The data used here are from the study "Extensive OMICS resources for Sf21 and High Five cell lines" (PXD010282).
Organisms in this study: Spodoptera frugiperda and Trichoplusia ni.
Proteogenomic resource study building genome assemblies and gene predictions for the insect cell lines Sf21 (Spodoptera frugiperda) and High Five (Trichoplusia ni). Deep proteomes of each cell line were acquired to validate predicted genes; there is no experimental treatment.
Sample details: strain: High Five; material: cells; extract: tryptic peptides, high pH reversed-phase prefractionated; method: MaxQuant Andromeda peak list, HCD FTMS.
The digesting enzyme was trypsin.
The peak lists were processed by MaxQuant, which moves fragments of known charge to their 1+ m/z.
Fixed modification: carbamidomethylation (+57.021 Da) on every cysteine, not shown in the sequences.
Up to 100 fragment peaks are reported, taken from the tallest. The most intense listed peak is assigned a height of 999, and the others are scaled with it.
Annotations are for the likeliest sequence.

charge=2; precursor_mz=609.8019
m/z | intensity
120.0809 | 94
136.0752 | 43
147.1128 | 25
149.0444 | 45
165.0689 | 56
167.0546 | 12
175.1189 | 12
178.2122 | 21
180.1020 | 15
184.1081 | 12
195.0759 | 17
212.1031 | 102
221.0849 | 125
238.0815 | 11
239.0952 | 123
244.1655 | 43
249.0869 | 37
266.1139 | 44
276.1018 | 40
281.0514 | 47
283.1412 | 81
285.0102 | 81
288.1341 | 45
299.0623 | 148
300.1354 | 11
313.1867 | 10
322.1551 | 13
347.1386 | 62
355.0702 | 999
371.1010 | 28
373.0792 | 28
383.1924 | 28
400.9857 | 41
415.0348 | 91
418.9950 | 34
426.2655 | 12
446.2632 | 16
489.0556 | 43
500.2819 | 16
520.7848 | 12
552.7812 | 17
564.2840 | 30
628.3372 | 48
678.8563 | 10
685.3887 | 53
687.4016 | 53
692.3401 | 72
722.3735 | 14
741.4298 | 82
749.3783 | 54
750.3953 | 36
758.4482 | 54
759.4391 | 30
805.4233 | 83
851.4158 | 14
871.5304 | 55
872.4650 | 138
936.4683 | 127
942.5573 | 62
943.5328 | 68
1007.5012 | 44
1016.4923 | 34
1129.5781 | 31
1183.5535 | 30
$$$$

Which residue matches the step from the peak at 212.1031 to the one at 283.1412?
Measured gap 71.0381 versus residue mass 71.0371: a match to alanine (A).

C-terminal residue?
R (arginine).

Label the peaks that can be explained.
175.1189 y1 +R | 322.1551 y2 +M(ox) | 564.2840 y4 +EL | 692.3401 y5 +Q | 805.4233 y6 +L | 936.4683 y7 +M | 1007.5012 y8 +A | 552.7812 y9++ +P | 212.1031 b2 +NP | 283.1412 b3 +A | 500.2819 y4-CH4SO | 628.3372 y5-CH4SO | 741.4298 y6-CH4SO | 872.4650 y7-CH4SO | 520.7848 y9-CH4SO++ | 195.0759 b2-NH3 | 266.1139 b3-NH3 | 184.1081 a2

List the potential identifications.
NPAMLQELM(ox)R
Posterior probability: 99%

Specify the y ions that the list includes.
y1, y2, y4, y5, y6, y7, y8 and y9.

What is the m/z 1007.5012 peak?
The peak at m/z 1007.5012 is the ion y8, which here means the last 8 residues (AMLQELMR), charge 1+.